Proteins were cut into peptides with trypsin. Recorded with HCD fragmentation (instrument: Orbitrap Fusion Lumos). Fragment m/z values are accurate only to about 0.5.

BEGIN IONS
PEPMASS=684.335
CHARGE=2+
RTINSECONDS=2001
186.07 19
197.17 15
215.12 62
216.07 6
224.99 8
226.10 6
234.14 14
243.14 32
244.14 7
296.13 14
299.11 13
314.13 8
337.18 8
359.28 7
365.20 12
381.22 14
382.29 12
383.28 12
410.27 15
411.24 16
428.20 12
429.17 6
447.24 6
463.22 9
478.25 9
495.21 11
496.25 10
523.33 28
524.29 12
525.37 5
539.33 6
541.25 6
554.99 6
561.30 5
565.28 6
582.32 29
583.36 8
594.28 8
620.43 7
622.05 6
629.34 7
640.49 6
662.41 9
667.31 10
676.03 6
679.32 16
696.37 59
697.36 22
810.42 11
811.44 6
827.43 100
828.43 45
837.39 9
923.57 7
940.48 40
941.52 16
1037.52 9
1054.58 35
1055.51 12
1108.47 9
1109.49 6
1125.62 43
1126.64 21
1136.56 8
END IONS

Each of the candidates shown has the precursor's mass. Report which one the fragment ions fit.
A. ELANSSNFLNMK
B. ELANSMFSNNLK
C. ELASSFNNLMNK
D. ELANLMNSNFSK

D, ELANLMNSNFSK. The counts of b and y ions that match are 7 for A, 7 for B, 4 for C and 13 for D.

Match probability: 99%
Peak assignments:
m/z 215.12: a2
m/z 234.14: y2
m/z 243.14: b2
m/z 296.13: b3-H2O
m/z 314.13: b3
m/z 381.22: y3
m/z 410.27: b4-H2O
m/z 411.24: b4-NH3
m/z 428.20: b4
m/z 478.25: y4-NH3
m/z 495.21: y4
m/z 523.33: b5-H2O
m/z 541.25: b5
m/z 565.28: y5-NH3
m/z 582.32: y5
m/z 583.36: y5 M+1
m/z 679.32: y6-NH3
m/z 696.37: y6
m/z 697.36: y6 M+1
m/z 810.42: y7-NH3
m/z 811.44: y7-NH3 M+1
m/z 827.43: y7
m/z 828.43: y7 M+1
m/z 923.57: y8-NH3
m/z 940.48: y8
m/z 941.52: y8 M+1
m/z 1037.52: y9-NH3
m/z 1054.58: y9
m/z 1055.51: y9 M+1
m/z 1108.47: y10-NH3
m/z 1109.49: y10-NH3 M+1
m/z 1125.62: y10
m/z 1126.64: y10 M+1